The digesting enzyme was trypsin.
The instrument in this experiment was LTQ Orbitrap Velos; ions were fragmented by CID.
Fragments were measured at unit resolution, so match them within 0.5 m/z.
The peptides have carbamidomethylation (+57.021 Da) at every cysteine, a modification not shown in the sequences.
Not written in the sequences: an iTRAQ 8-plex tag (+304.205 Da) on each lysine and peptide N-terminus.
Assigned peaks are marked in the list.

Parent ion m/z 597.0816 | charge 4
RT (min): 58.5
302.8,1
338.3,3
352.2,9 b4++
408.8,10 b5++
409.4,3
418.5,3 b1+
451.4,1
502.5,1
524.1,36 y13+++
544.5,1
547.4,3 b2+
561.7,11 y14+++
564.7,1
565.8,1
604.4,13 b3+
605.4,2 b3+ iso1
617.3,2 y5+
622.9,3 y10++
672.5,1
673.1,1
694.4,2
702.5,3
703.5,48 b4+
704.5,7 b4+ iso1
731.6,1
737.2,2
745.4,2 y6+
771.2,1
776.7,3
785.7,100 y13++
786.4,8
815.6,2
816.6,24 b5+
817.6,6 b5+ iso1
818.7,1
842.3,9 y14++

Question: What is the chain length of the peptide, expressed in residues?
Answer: Peptide length = 18 residues.

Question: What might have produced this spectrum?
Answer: LEGVLPEVAQHYQDTLIR
Posterior probability: 99%

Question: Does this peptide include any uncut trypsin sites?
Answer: No site was missed.